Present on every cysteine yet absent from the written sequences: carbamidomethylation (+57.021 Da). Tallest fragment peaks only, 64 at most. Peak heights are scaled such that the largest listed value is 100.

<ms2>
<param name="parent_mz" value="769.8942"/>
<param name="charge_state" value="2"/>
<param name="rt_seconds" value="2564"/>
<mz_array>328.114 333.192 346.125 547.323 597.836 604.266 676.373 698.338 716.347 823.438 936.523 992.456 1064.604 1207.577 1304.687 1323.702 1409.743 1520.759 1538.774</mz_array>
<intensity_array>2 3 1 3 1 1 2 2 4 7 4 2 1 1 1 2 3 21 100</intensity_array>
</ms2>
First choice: ESEEKIFETLWK 0.99
Molecular formula: C71H107N15O23
Monoisotopic mass: 1537.7664 Da
Precursor mass error: +4.8 ppm
Bond coverage: 8 of 11
Organism: Flavobacterium johnsoniae
Neutral mass: 1537.774 Da
Residues whose order the peaks leave open: S2-E3, T9-L10, W11-K12
Peaks accounted for: b3-H2O 328.11 | y2 333.19 | b3 346.13 | y4 547.32 | y5 676.37 | b6-H2O 698.34 | b6 716.35 | y6 823.44 | y7 936.52 | b8 992.46 | y8 1064.60 | y10-H2O 1304.69 | y11 1409.74 | precursor 1538.77

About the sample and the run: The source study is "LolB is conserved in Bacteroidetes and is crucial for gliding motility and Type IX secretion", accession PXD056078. The sample under study is from Flavobacterium johnsoniae. Digestion protease: trypsin. The instrument was timsTOF Pro.